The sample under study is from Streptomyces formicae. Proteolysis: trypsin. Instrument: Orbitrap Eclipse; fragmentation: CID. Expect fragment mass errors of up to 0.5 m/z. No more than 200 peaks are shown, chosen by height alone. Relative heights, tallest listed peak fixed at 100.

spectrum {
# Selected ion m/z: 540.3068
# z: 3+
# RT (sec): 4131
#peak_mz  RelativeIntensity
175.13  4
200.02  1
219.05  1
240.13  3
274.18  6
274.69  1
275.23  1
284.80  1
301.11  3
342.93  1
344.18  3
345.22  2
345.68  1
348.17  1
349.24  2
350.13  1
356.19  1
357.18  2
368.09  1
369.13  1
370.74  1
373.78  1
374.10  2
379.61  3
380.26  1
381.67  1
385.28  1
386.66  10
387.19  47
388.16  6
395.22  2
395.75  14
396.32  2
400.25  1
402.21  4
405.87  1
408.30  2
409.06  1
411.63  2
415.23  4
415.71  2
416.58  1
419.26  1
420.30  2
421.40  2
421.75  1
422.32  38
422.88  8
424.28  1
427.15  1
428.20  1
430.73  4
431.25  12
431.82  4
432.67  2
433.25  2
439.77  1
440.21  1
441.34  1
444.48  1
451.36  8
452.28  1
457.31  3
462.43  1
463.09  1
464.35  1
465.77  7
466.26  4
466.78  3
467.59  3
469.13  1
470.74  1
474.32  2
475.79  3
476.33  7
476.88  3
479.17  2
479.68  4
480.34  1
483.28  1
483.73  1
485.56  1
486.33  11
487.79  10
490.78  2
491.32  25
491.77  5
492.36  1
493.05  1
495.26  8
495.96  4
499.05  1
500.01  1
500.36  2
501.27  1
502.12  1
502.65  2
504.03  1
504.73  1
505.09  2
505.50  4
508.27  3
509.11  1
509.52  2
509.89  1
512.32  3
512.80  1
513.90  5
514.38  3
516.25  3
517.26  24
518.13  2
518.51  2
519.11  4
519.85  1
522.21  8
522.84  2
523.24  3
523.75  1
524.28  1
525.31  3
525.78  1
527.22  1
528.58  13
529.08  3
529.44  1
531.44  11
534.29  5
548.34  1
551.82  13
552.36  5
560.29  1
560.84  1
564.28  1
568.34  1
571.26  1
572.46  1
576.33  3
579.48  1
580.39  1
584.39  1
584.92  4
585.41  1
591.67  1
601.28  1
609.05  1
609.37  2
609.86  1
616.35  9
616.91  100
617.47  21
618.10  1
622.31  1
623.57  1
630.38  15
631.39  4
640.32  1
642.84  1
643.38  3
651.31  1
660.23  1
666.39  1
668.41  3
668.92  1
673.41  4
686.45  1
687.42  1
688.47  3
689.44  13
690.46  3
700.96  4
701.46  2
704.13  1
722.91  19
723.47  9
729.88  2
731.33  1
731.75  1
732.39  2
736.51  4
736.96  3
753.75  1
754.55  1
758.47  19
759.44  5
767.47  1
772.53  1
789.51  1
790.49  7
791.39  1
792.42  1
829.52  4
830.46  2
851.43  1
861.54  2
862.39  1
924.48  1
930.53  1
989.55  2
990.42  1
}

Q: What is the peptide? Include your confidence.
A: [+304.2071]-DVGLTAQLDQVR
Confidence in the match: 99%

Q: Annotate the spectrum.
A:
y1: 175.13
y2: 274.18
b5++: 395.75
y3: 402.21
b6-H2O++: 422.32
b6++: 431.25
b7-H2O++: 486.33
a2: 491.32
b7++: 495.26
y4: 517.26
y4 iso1: 518.13
y9++: 522.21
b8++: 551.82
b3: 576.33
y5: 630.38
y5 iso1: 631.39
b4: 689.44
b4 iso1: 690.46
b11++: 722.91
y6: 758.47
y6 iso1: 759.44
b5: 790.49
b5 iso1: 791.39
y7: 829.52
y7 iso1: 830.46
b6: 861.54
b6 iso1: 862.39